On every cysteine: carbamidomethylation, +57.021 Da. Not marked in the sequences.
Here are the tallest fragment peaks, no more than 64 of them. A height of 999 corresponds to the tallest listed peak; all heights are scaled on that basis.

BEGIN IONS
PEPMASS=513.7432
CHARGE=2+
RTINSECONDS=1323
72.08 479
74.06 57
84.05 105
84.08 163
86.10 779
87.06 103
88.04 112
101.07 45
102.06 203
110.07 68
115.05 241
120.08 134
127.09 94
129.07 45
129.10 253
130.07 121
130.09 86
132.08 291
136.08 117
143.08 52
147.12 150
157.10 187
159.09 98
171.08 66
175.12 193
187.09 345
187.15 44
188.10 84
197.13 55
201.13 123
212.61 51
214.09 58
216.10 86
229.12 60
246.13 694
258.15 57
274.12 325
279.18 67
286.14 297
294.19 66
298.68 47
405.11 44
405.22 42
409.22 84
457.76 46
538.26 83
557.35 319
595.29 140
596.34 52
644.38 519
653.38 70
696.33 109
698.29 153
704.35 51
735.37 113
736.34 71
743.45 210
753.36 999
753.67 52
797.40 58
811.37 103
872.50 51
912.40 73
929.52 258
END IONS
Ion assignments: 175.12 y1 +R; 409.22 y3 +SF; 538.26 y4 +E; 595.29 y5 +G; 696.33 y6 +T; 753.36 y7 +G; 274.12 b2 +SW; 736.34 y7-NH3; 246.13 a2; 74.06 imm. T; 84.05 imm. E-H2O; 102.06 imm. E; 120.08 imm. F; 159.09 imm. W
Call: SWGTGESFR (very strong, 99%)
Calculated monoisotopic mass: 1025.4567 Da; Mass error: +14.8 ppm; Backbone bonds with an ion: 6 of 8; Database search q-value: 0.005; Source protein: Lamin-B2 (LMNB2, Q03252); Protein positions: 553-561; Species: Homo sapiens; Observed mass: 1025.472 Da; Specificity: one end was not made by the enzyme

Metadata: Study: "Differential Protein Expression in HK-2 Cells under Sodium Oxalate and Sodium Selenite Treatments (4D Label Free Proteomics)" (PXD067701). The sample originates from Homo sapiens. Sample details: strain: HK-2; material: cells; treatment: sodium oxalate. Proteins were proteolysed with trypsin. Instrument = Q Exactive; fragmentation = HCD.